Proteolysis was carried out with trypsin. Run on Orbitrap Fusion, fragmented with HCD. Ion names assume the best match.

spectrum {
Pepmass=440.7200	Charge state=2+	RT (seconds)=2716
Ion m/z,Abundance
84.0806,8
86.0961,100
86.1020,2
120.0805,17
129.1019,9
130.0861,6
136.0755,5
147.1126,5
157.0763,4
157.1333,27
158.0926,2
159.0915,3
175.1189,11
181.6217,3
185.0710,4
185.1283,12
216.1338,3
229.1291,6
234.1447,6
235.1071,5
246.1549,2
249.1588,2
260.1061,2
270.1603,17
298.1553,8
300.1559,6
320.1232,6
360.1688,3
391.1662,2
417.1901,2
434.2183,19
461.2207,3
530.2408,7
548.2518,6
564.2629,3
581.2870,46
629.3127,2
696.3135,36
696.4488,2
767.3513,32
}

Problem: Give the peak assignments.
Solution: 175.1189 -> y_1 +R, 246.1549 -> y_2 +A, 434.2183 -> y_4 +GM, 581.2870 -> y_5 +F, 696.3135 -> y_6 +D, 767.3513 -> y_7 +A, 185.1283 -> b_2 +IA, 300.1559 -> b_3 +D, 158.0926 -> y_1-NH3, 229.1291 -> y_2-NH3, 360.1688 -> y_3-NH3, 417.1901 -> y_4-NH3, 564.2629 -> y_5-NH3, 157.1333 -> a_2, 260.1061 -> int(GMA), 320.1232 -> int(DFG), 86.0961 -> imm L/I, 120.0805 -> imm F

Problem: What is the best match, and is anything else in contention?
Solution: IADFGMAR
Confidence in the match: near certain, 99%

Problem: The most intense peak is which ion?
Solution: m/z 86.0961, ion imm L/I, the immonium ion of leucine or isoleucine.

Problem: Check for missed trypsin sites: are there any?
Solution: Missed sites: 0.

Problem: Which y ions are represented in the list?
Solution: y1, y2, y4, y5, y6 and y7.